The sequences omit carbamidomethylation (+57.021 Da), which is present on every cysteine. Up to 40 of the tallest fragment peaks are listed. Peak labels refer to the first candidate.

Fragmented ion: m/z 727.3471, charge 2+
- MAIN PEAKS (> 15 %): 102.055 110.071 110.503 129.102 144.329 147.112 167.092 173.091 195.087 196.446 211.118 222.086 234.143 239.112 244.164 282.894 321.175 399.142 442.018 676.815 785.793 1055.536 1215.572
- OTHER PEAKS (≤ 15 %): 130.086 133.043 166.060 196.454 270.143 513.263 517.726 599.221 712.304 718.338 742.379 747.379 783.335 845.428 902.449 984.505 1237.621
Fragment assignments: 147.112 is y1; 234.143 is y2; 321.175 is y3; 742.379 is y7; 984.505 is y9; 1055.536 is y10; 1215.572 is y11; 676.815 is y12^2; 239.112 is b2; 399.142 is b3; 599.221 is b5; 712.304 is b6; 783.335 is b7; 517.726 is b9^2; 129.102 is y1-H2O; 130.086 is y1-NH3; 211.118 is a2; 718.338 is p-H2O^2; 102.055 is immonium E; 110.071 is immonium H; 133.043 is immonium C(cam)
Ranking:
#1 THCAEIAHNVSSK, 0.99
Modified residues: only the fixed ones
Elemental formula: C59H96N20O21S
Theoretical neutral mass: 1452.6780 Da
Mass error: +1.2 ppm
Bonds covered: 11 of 12
Protein: 60S ribosomal protein L32 (rpl32, A0A671Y5Y9)
Location: 94-106
Taxon: Sparus aurata
Precursor neutral mass: 1452.680 Da

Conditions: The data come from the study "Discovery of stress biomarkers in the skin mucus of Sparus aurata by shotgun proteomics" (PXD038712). Source organism: Sparus aurata. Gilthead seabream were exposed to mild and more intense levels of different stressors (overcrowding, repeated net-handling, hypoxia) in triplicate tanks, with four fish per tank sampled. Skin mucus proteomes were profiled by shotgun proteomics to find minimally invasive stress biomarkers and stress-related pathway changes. The protein sample was treated with trypsin for digestion. Acquisition was done on Q Exactive.